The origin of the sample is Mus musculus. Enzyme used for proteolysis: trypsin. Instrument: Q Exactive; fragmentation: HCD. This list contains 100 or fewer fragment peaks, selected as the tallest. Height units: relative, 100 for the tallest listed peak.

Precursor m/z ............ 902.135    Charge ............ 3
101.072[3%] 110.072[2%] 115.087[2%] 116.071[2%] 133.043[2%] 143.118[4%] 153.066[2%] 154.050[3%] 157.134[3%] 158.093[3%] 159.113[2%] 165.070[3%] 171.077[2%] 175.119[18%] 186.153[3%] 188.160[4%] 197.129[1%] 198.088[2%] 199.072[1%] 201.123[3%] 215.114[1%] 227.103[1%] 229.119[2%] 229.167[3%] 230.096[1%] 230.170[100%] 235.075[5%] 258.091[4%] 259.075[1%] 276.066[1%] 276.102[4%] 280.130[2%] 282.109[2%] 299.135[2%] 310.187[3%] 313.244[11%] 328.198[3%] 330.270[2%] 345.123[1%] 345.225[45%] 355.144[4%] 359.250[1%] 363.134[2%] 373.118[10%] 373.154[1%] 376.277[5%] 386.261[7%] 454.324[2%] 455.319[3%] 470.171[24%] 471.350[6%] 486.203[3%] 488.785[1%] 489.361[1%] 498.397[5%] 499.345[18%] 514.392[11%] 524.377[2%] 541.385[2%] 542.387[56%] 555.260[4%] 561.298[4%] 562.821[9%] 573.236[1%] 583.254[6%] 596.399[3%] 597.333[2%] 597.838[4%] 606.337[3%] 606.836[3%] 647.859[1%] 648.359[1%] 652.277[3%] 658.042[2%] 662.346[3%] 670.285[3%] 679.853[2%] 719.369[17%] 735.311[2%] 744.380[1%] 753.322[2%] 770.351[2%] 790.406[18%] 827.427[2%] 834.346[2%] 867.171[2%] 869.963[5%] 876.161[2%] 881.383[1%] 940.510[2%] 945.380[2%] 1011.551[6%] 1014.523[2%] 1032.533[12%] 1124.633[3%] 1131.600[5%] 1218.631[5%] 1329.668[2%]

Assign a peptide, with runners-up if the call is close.
#1 ALK(tmt)PPC(cam)DLSM(ox)QSVEIAGTTDGIR (confidence 0.99)

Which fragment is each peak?
101.07: imm Q
133.04: imm C(cam)
157.13: a2
158.09: y1-NH3
175.12: y1
201.12: internal LS
229.12: internal DL
230.10: internal PC(cam)-CO
230.17: cleaved tag
235.08: internal SM(ox)
258.09: internal PC(cam)
276.07: internal C(cam)D
276.10: internal M(ox)Q
328.20: y3-NH3
345.12: internal SM(ox)Q-H2O
345.23: y3
355.14: internal PPC(cam)
363.13: internal SM(ox)Q
373.12: internal PC(cam)D
455.32: internal K(tmt)P
470.17: internal PPC(cam)D
471.35: internal LK(tmt)
486.20: internal PC(cam)DL
514.39: a3
524.38: b3-H2O
542.39: b3
561.30: y5
562.82: b8++
573.24: internal PC(cam)DLS
583.25: internal PPC(cam)DL
597.33: b9-H2O++
606.34: b9++
606.84: b9++ 13C
662.35: y6
670.29: internal PPC(cam)DLS
679.85: b10++
719.37: y7
790.41: y8
1011.55: b7
1014.52: y10-H2O
1032.53: y10
1124.63: b8
1131.60: y11
1218.63: y12
1329.67: y13-NH3

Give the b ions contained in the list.
b3, b7, b8, b9 and b10.

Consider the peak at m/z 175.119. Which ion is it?
For m/z 175.119, the assignment is y1: the last residue (R), charge 1+.